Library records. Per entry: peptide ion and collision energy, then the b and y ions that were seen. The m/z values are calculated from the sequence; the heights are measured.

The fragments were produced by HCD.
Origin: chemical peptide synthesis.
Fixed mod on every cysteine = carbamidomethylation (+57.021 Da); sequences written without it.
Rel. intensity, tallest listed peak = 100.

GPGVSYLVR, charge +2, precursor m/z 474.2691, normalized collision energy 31
• 155.081 23% b(2)
• 175.119 46% y(1)
• 212.103 26% b(3)
• 274.187 5% y(2)
• 311.171 12% b(4)
• 387.271 6% y(3)
• 445.758 24% y(8)^2
• 550.335 18% y(4)
• 637.367 100% y(5)
• 736.435 13% y(6)
• 773.419 3% b(8)
• 793.457 52% y(7)

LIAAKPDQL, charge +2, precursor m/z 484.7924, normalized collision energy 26
• 132.102 2% y(1)
• 227.175 26% b(2)
• 298.213 4% b(3)
• 419.245 2% b(8)^2
• 428.250 4% y(8)^2
• 472.240 19% y(4)
• 600.335 5% y(5)
• 671.372 10% y(6)
• 742.409 100% y(7)
• 837.483 3% b(8)
• 855.493 7% y(8)

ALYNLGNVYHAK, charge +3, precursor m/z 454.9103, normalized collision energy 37
• 147.113 12% y(1)
• 185.128 42% b(2)
• 218.150 35% y(2)
• 259.640 1% y(4)^2
• 309.174 2% y(5)^2
• 348.192 4% b(3)
• 355.209 100% y(3)
• 366.195 2% y(6)^2
• 394.706 3% y(7)^2
• 451.248 4% y(8)^2
• 462.235 6% b(4)
• 518.272 69% y(4)
• 575.319 2% b(5)
• 617.341 23% y(5)
• 731.383 18% y(6)
• 788.405 69% y(7)
• 901.489 24% y(8)
• 1015.532 9% y(9)

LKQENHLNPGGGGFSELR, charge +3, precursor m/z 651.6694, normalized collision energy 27
• 175.119 3% y(1)
• 242.186 15% b(2)
• 288.203 13% y(2)
• 370.245 4% b(3)
• 375.698 5% b(6)^2
• 417.246 1% y(3)
• 432.240 7% b(7)^2
• 488.746 100% y(10)^2
• 489.262 52% b(8)^2
• 499.287 1% b(4)
• 504.278 7% y(4)
• 537.788 5% b(9)^2
• 545.767 9% y(11)^2
• 566.299 10% b(10)^2
• 594.810 6% b(11)^2
• 613.330 2% b(5)
• 623.320 4% b(12)^2
• 651.346 16% y(5)
• 651.831 24% b(13)^2
• 670.839 4% y(13)^2
• 708.367 6% y(6)
• 725.365 2% b(14)^2
• 727.860 5% y(14)^2
• 750.389 9% b(6)
• 765.389 10% y(7)
• 792.382 8% y(15)^2
• 822.410 23% y(8)
• 833.403 3% b(16)^2
• 856.411 32% y(16)^2
• 863.473 10% b(7)
• 879.432 22% y(9)
• 920.458 3% y(17)^2
• 976.485 55% y(10)
• 977.516 42% b(8)
• 1090.528 14% y(11)
• 1203.612 2% y(12)

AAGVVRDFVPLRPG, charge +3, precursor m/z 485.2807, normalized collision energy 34
• 143.081 27% b(2)
• 173.092 12% y(2)
• 200.103 8% b(3)
• 270.169 27% y(5)^2
• 299.171 3% b(4)
• 329.193 5% y(3)
• 398.240 1% b(5)
• 442.277 14% y(4)
• 528.801 2% y(9)^2
• 539.330 98% y(5)
• 554.341 2% b(6)
• 578.335 19% y(10)^2
• 627.870 6% y(11)^2
• 638.398 3% y(6)
• 656.380 100% y(12)^2
• 669.368 11% b(7)
• 691.899 28% y(13)^2
• 785.467 5% y(7)
• 816.436 17% b(8)
• 900.494 4% y(8)
• 915.505 3% b(9)

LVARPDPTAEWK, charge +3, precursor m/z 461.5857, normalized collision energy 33
• 147.113 29% y(1)
• 213.160 15% b(2)
• 333.192 65% y(2)
• 366.190 2% y(6)^2
• 440.298 3% b(4)
• 461.261 2% b(9)^2
• 462.235 6% y(3)
• 472.230 2% y(8)^2
• 533.272 14% y(4)
• 550.280 4% y(9)^2
• 585.799 100% y(10)^2
• 634.320 7% y(5)
• 635.333 60% y(11)^2
• 652.378 21% b(6)
• 731.372 39% y(6)
• 846.399 3% y(7)
• 943.452 11% y(8)

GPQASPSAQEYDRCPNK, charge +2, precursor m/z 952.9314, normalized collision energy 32
• 147.113 2% y(1)
• 155.081 7% b(2)
• 261.156 1% y(2)
• 283.140 19% b(3)
• 354.177 17% b(4)
• 358.208 10% y(3)
• 441.209 19% b(5)
• 518.239 3% y(4)
• 625.294 1% b(7)
• 674.340 22% y(5)
• 696.331 3% b(8)
• 732.830 23% y(12)^2
• 774.331 1% b(14)^2
• 776.346 11% y(13)^2
• 789.367 6% y(6)
• 811.865 6% y(14)^2
• 879.879 2% b(16)^2
• 924.421 2% y(16)^2
• 952.431 11% y(7)
• 953.432 100% b(10)
• 1081.473 9% y(8)
• 1209.532 8% y(9)
• 1231.523 2% b(12)
• 1280.569 6% y(10)
• 1367.601 8% y(11)
• 1387.624 2% b(13)
• 1464.654 69% y(12)
• 1547.654 3% b(14)
• 1551.686 20% y(13)
• 1622.723 11% y(14)
• 1750.781 3% y(15)

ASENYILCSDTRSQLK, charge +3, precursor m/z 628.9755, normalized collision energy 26
• 147.113 4% y(1)
• 159.076 16% b(2)
• 288.119 4% b(3)
• 366.722 7% y(6)^2
• 402.162 6% b(4)
• 467.751 6% y(8)^2
• 547.767 35% y(9)^2
• 565.225 10% b(5)
• 604.309 92% y(10)^2
• 660.851 100% y(11)^2
• 732.436 2% y(6)
• 742.382 57% y(12)^2
• 791.393 8% b(7)
• 799.404 85% y(13)^2
• 863.925 56% y(14)^2
• 869.907 4% b(15)^2
• 907.441 23% y(15)^2
• 934.495 2% y(8)
• 1094.526 6% y(9)
• 1207.610 4% y(10)

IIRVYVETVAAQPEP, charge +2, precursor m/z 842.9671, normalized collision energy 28
• 116.071 10% y(1)
• 245.113 2% y(2)
• 342.166 79% y(3)
• 383.277 2% b(3)
• 470.225 6% y(4)
• 487.787 6% b(8)^2
• 537.321 13% b(9)^2
• 572.840 20% b(10)^2
• 608.358 7% b(11)^2
• 612.299 2% y(6)
• 645.408 2% b(5)
• 672.388 2% b(12)^2
• 720.914 2% b(13)^2
• 744.477 5% b(6)
• 785.435 1% b(14)^2
• 873.519 7% b(7)
• 974.567 10% b(8)
• 1073.635 16% b(9)
• 1144.672 16% b(10)
• 1215.710 27% b(11)
• 1343.768 100% b(12)
• 1569.864 3% b(14)

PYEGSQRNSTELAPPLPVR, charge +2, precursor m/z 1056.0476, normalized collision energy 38
• 175.119 52% y(1)
• 261.123 20% b(2)
• 371.240 33% y(3)
• 390.166 12% b(3)
• 534.219 2% b(5)
• 581.377 13% y(5)
• 625.276 17% b(11)^2
• 662.278 3% b(6)
• 678.430 100% y(6)
• 681.818 4% b(12)^2
• 717.336 4% b(13)^2
• 725.412 4% y(13)^2
• 749.467 26% y(7)
• 765.863 7% b(14)^2
• 789.442 4% y(14)^2
• 818.379 10% b(7)
• 832.958 3% y(15)^2
• 861.468 62% y(16)^2
• 862.551 26% y(8)
• 925.990 3% y(17)^2
• 932.422 7% b(8)
• 991.594 9% y(9)
• 1092.641 8% y(10)
• 1179.673 13% y(11)
• 1249.544 18% b(11)
• 1293.716 22% y(12)
• 1362.628 8% b(12)
• 1433.666 31% b(13)

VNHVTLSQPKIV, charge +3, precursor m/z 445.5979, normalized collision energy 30
• 118.086 18% y(1)
• 214.119 4% b(2)
• 228.663 16% y(4)^2
• 231.170 8% y(2)
• 276.150 6% b(5)^2
• 332.692 5% b(6)^2
• 336.208 2% y(6)^2
• 351.178 40% b(3)
• 359.265 11% y(3)
• 376.208 5% b(7)^2
• 450.246 27% b(4)
• 456.318 100% y(4)
• 551.294 41% b(5)
• 584.377 4% y(5)
• 609.354 4% b(11)^2
• 618.359 5% y(11)^2
• 664.378 19% b(6)
• 671.409 13% y(6)
• 751.410 9% b(7)
• 879.468 7% b(8)